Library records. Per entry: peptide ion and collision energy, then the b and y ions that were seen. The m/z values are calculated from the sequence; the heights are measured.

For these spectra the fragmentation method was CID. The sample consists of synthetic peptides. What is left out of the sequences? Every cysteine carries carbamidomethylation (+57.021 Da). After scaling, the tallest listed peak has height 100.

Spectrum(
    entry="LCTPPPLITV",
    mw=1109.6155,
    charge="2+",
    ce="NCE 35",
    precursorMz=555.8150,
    peaks={219.134: (62, "y2"), 274.122: (9, "b2"), 332.218: (16, "y3"), 375.170: (22, "b3"), 445.302: (4, "y4"), 472.222: (2, "b4"), 542.355: (16, "y5"), 569.275: (7, "b5"), 639.408: (11, "y6"), 736.460: (29, "y7"), 779.412: (29, "b7"), 837.508: (4, "y8"), 892.496: (100, "b8"), 993.544: (9, "b9")}
)

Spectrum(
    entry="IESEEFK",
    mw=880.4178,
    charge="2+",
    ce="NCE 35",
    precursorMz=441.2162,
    peaks={243.134: (34, "b2"), 294.181: (10, "y2"), 330.166: (1, "b3"), 423.224: (3, "y3"), 552.266: (3, "y4"), 588.251: (4, "b5"), 639.298: (100, "y5"), 768.341: (16, "y6")}
)

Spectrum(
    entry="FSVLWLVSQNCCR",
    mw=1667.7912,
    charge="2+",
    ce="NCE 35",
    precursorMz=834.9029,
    peaks={335.150: (4, "y2"), 447.260: (21, "b4"), 495.180: (21, "y3"), 609.223: (67, "y4"), 611.776: (8, "y9^2"), 633.340: (12, "b5"), 668.318: (8, "y10^2"), 717.853: (29, "y11^2"), 737.282: (54, "y5"), 746.424: (29, "b6"), 761.369: (4, "y12^2"), 824.314: (100, "y6"), 845.492: (17, "b7"), 923.382: (67, "y7"), 932.524: (12, "b8"), 1036.466: (58, "y8"), 1060.583: (21, "b9"), 1174.625: (12, "b10"), 1222.546: (38, "y9"), 1335.630: (8, "y10"), 1494.687: (8, "b12"), 1521.730: (4, "y12")}
)

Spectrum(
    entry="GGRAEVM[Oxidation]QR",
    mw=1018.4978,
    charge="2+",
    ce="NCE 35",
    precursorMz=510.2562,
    peaks={471.231: (100, "b5"), 549.281: (50, "y4"), 570.299: (50, "b6"), 749.361: (50, "y6")}
)

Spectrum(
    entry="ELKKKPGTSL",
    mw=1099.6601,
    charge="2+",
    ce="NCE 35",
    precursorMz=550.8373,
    peaks={429.774: (50, "y8^2"), 474.256: (50, "y5"), 485.290: (50, "b9^2"), 486.316: (100, "y9^2"), 602.351: (50, "y6"), 730.446: (83, "y7")}
)